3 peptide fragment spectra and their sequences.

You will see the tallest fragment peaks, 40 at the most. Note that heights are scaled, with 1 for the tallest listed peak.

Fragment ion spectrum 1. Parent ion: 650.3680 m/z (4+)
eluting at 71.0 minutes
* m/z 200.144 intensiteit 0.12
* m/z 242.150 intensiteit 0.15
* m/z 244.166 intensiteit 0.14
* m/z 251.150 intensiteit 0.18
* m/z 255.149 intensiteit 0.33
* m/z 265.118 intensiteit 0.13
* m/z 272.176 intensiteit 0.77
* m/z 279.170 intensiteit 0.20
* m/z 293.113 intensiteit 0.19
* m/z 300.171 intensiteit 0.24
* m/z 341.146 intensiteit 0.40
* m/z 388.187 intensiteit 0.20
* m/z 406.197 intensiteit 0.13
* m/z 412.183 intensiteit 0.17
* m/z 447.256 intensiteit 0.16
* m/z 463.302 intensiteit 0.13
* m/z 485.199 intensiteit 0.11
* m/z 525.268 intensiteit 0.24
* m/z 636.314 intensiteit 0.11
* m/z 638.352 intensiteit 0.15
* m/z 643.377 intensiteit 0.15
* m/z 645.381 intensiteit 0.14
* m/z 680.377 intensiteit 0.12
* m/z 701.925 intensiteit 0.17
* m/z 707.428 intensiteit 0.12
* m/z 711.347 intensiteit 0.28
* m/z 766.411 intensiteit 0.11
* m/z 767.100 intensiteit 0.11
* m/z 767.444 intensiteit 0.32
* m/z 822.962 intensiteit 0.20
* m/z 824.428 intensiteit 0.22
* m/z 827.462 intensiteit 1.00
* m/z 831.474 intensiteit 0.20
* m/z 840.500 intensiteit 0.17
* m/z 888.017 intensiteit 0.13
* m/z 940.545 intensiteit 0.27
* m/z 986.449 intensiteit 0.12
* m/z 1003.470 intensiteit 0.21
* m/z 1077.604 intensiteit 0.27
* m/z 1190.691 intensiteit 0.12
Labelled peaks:
447.256 → y4
643.377 → y6
827.462 → y8
940.545 → y9
1077.604 → y10
1190.691 → y11
645.381 → y12++
701.925 → y13++
767.444 → y14++
831.474 → y15++
888.017 → y16++
767.100 → y22+++
300.171 → b2
711.347 → b7
824.428 → b8
822.962 → y15-NH3++
272.176 → a2
242.150 → int. LQ
251.150 → int. IH
341.146 → int. PAGD
412.183 → int. PAGDA
463.302 → int. IVIH
525.268 → int. PAGDAL
Candidate peptides:
- WLPAGDALLQMIVIHLPSPVTAQK	very strong, 99%
Modified residues: none
Intensity explained: 69%
Bonds covered: 13 of 23
Observed mass: 2597.443 Da
Order not shown by the fragments: W1-L2, P3-A7, P17-S18, P19-V20, T21-K24

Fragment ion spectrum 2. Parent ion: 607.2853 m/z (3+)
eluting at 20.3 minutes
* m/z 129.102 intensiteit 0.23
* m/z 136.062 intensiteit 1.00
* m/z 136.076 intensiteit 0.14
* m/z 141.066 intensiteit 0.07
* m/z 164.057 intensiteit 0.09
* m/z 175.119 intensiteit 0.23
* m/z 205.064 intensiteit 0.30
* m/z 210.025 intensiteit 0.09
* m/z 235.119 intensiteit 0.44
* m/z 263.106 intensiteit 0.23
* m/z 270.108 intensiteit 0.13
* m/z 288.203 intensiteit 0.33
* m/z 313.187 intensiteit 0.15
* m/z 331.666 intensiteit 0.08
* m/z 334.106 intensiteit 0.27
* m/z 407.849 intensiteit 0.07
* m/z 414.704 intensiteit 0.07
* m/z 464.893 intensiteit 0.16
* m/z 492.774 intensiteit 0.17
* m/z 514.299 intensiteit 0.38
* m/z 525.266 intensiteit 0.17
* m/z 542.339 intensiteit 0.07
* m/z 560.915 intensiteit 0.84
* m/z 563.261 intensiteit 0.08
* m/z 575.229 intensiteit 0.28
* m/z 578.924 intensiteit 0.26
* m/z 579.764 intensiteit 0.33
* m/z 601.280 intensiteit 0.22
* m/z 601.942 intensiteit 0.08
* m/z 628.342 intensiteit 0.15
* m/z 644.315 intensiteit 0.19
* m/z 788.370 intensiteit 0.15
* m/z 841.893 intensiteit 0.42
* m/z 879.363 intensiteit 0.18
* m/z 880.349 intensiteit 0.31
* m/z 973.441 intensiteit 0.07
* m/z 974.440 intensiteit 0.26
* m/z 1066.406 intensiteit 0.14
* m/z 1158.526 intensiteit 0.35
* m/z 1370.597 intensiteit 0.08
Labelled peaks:
175.119 → y1
288.203 → y2
514.299 → y4
628.342 → y5
788.370 → y6
974.440 → y8
1158.526 → y10
579.764 → y10++
1370.597 → y12
841.893 → y15++
235.119 → b2
331.666 → b6++
644.315 → b6-H2O
414.704 → b8-H2O++
601.280 → prec-H2O+++
313.187 → int. PSK
525.266 → int. PSKPD
Candidate peptides:
- HPSKPDPSGEC[Carbamidomethyl]NPELR	very strong, 99%
Modified residues: carbamidomethylation on C11
Intensity explained: 43%
Bonds covered: 10 of 15
Observed mass: 1818.834 Da
Order not shown by the fragments: S3-K4, P5-D6, P7-S8, G9-E10, P13-E14

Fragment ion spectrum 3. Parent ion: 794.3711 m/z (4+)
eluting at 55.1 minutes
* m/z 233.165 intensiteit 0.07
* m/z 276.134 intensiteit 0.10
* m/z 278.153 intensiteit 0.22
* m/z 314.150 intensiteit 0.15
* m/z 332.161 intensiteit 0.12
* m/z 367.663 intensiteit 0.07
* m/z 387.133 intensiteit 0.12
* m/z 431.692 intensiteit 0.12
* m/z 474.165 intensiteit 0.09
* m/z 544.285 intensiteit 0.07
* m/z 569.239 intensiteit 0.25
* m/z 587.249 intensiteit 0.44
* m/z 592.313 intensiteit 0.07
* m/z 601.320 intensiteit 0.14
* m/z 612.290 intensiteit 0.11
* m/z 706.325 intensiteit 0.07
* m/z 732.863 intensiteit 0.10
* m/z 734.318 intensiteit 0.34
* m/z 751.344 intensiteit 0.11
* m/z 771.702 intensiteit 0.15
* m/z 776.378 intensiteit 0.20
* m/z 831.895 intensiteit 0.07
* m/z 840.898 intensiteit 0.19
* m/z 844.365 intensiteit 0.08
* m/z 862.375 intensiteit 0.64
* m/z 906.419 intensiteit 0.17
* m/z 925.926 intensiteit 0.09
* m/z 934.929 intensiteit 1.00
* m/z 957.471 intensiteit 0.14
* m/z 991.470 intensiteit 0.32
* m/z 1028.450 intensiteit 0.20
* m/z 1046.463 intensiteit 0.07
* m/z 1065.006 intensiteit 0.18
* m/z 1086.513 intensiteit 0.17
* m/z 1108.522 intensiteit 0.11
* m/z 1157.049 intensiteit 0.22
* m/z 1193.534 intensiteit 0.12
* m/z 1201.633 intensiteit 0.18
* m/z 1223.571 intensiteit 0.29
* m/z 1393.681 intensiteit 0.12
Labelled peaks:
278.153 → y2
592.313 → y5
957.471 → y8
1086.513 → y9
1223.571 → y10
612.290 → y10++
1393.681 → y12
732.863 → y13++
776.378 → y14++
840.898 → y15++
906.419 → y16++
934.929 → y17++
991.470 → y18++
1065.006 → y19++
1108.522 → y20++
1157.049 → y21++
771.702 → y21+++
387.133 → b3
474.165 → b4
587.249 → b5
734.318 → b6
862.375 → b7
1046.463 → b9
1193.534 → b10
831.895 → y15-H2O++
925.926 → y17-H2O++
569.239 → b5-H2O
844.365 → b7-H2O
1028.450 → b9-H2O
706.325 → a6
276.134 → int. FQ
314.150 → int. PSF-H2O
332.161 → int. PSF
Candidate peptides:
- C[Carbamidomethyl]PESLFQPSFLGMESAGIHETTYNSIMK	strong, 95%
Modified residues: carbamidomethylation on C1
Intensity explained: 90%
Bonds covered: 19 of 27
Observed mass: 3173.455 Da
Order not shown by the fragments: C1-E3, G17-I18, T21-Y23, N24-I26, M27-K28

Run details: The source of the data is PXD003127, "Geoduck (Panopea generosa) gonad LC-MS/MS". Sample details: organism: Panopea generosa; material: gonad. Protease for the digest: trypsin. How were the spectra acquired? On Q Exactive, using HCD.